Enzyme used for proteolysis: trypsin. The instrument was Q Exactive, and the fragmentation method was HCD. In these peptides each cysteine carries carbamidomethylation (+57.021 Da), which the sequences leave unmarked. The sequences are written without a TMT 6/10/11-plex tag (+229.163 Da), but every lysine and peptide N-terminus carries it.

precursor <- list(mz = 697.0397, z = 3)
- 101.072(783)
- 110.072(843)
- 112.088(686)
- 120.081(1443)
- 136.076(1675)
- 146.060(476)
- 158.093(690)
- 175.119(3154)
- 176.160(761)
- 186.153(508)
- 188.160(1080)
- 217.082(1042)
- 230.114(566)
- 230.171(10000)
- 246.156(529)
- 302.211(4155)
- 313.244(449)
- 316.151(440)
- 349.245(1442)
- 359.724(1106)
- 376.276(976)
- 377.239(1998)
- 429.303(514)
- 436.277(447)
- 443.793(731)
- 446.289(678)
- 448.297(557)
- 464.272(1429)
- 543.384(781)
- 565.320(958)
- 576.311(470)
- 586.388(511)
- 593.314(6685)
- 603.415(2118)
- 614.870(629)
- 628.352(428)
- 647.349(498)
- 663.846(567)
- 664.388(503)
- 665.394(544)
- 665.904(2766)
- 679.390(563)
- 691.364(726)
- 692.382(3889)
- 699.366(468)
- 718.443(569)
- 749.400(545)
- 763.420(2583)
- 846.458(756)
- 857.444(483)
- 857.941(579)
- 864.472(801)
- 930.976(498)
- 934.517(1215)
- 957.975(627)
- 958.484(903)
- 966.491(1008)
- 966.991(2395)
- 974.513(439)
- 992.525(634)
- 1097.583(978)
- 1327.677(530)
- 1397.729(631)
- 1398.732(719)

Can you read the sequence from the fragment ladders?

For precursor m/z 697.0397 and charge 3+: neutral mass 2088.097 Da.

From the C-terminus, the y series, with water plus one proton (19.018) as its origin:
y1 175.119: +156.101 = R
y2 246.156: +71.037 = A
y3 603.415: +357.259 = K(+229.16)
y4 718.443: +115.028 = D
y6 934.517: +216.074 = a gap that fits D + T, or E + S (order open)
y7 1097.583: +163.066 = Y
y? 1397.729: +300.146 = an unassigned stretch
Last y ion to whole peptide (MH+): 691.38 = an unassigned stretch

With a proton (1.007) as the starting point, the b ladder from the N-terminus reads:
b1 377.239: +376.232 = F with the terminal +229.16
b2 464.272: +87.033 = S
b3 593.314: +129.042 = E
b4 692.382: +99.068 = V
b5 763.420: +71.038 = A
b6 864.472: +101.052 = T
b7 992.525: +128.053 = Q

The steps fix FSEVATQY(216.074 Da)DKAR, where a mass stands for residues that they leave open.

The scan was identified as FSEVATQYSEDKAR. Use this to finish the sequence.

SE weighs 216.075, for the gap of 216.074.
Peptide mass: 2088.089 Da (calculated).

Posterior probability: 99%
Marked peaks: 230.171 is whole tag | 593.314 is b(3) | 302.211 is y(3)++ | 692.382 is b(4) | 175.119 is y(1) | 763.420 is b(5) | 603.415 is y(3) | 377.239 is b(1) | 136.076 is immonium Y | 120.081 is immonium F | 349.245 is a(1) | 464.272 is b(2) | 934.517 is y(6) | 359.724 is y(4)++ | 217.082 is internal SE | 1097.583 is y(7) | 565.320 is a(3) | 864.472 is b(6) | 101.072 is immonium Q | 846.458 is b(6)-H2O | 691.364 is precursor-NH3+++ | 1398.732 is y(10) M+1 | 158.093 is y(1)-NH3 | 112.088 is immonium R-NH3 | 992.525 is b(7) | 1397.729 is y(10) | 718.443 is y(4) | 663.846 is y(9)++ | 230.114 is internal TQ | 246.156 is y(2) | 429.303 is internal KA | 586.388 is y(3)-NH3 | 664.388 is a(4) | 699.366 is y(10)++ | 436.277 is a(2) | 316.151 is internal SEV | 974.513 is b(7)-H2O